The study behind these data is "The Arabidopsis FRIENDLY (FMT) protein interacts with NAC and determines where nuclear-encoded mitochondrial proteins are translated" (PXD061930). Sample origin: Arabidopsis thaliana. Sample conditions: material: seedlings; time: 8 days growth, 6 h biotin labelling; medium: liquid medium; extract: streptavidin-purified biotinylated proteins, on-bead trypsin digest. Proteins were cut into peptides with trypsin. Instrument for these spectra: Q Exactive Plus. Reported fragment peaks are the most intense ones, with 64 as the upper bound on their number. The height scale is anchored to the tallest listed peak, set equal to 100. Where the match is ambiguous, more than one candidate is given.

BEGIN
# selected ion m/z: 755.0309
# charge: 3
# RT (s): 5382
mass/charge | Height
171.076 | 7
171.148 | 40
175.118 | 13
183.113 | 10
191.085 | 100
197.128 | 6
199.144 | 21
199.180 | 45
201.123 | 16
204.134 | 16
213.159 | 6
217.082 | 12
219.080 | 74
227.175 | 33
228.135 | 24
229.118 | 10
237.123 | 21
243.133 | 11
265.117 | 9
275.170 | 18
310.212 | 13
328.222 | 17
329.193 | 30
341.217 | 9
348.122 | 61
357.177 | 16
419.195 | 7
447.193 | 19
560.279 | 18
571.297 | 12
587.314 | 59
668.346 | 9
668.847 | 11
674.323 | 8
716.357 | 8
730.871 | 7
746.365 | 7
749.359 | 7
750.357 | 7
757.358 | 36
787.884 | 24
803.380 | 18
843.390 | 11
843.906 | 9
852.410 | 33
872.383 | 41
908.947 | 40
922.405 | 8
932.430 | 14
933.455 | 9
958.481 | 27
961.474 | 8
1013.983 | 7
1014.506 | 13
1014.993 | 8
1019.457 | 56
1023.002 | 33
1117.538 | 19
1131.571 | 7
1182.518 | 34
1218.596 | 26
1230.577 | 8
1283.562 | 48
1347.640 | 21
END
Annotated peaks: a2+ at 191.085, int(EV-CO) at 201.123, y2+ at 204.134, int(VL) at 213.159, int(ES) at 217.082, b2+ at 219.080, int(NL) at 228.135, int(EV) at 229.118, y5-NH3++ at 237.123, int(LE) at 243.133, y3+ at 275.170, b3+ at 348.122, int(LEN) at 357.177, a4+ at 419.195, b4+ at 447.193, b5+ at 560.279, y6+ at 587.314, y13++ at 674.323, y7+ at 716.357, y14++ at 730.871, precursor-NH3+++ at 749.359, y15++ at 787.884, y8+ at 803.380, y16-H2O++ at 843.390, y16++ at 852.410, y17++ at 908.947, b17-NH3++ at 922.405, y9+ at 932.430, y18++ at 958.481, y19++ at 1023.002, y11+ at 1117.538, y12+ at 1218.596, y13+ at 1347.640
Interpretation: SMEVLENLETGKESEPSQAGK (confidence 99%)
Formula: C93H155N25O38S
Calculated monoisotopic mass: 2262.0686 Da
Matched intensity: 58%
Residues the ladder does not order: S1-M2, G11-K12, P16-Q18, G20-K21